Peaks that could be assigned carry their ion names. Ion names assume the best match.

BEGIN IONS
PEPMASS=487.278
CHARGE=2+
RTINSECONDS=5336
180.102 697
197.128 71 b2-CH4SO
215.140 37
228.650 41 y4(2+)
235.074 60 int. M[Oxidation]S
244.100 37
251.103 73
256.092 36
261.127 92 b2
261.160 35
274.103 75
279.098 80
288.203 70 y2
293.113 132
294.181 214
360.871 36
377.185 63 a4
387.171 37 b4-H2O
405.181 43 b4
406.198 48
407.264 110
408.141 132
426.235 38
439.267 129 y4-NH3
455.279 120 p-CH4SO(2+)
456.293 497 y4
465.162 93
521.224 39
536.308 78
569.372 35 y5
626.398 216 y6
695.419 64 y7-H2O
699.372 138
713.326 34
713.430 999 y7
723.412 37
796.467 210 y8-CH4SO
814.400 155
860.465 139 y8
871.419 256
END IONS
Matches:
#1 IM[Oxidation]SGIPALR, probability 99%
Modified residues: oxidation on M2 | Bonds covered: 6 of 8 | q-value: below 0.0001 | From protein: ATP phosphoribosyltransferase (hisG, Q8KB10) | Protein's organism: Chlorobaculum tepidum | Stretches of unproven order: P6-A7, L8-R9
Likely also present: TGDYELFK (2+), giving b3 274.10, y2 294.18, y3 407.26, y4 536.31, y5 699.37, y6 814.40, y7 871.42

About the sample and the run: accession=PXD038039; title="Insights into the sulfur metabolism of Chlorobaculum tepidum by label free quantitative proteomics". Organism of origin: Chlorobaculum tepidum TLS. Conditions of this sample: material: whole cell lysate; time: 40 hours post incubation. The protease used was trypsin. Fragmentation = HCD.